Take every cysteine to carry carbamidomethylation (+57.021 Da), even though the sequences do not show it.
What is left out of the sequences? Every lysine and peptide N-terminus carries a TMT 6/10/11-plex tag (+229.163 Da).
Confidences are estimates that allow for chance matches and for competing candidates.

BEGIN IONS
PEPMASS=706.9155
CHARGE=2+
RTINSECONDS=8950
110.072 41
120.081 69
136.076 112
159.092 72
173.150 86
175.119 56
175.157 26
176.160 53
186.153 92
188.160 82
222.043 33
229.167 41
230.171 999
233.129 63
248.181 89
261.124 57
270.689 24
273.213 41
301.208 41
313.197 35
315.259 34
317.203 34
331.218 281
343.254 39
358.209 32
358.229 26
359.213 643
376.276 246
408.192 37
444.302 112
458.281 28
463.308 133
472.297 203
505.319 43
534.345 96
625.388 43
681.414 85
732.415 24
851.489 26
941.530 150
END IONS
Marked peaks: 230.171 = intact tag; 359.213 = b(1); 331.218 = a(1); 376.276 = y(1); 472.297 = b(2); 941.530 = y(6); 463.308 = y(2); 444.302 = a(2); 136.076 = imm(Y); 534.345 = y(3); 681.414 = y(4); 120.081 = imm(F); 233.129 = internal PY-28; 261.124 = internal PY; 408.192 = internal PYF; 732.415 = b(4)
Proposed sequence: ELPYFASK
P(correct): 0.99
Other possibilities: none found
Molecular formula: C62[13C]8H107N11[15N]2O17 | Monoisotopic mass: 1411.8117 Da | Mass error: +3.4 ppm | Explained intensity: 75% | Bonds covered: 6 of 7 | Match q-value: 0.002 | Observed mass: 1411.816 Da | Specificity: one end was not made by the enzyme

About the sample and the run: organism=Emiliania huxleyi. The protease used was trypsin. The instrument was Q Exactive HF, and the fragmentation method was HCD.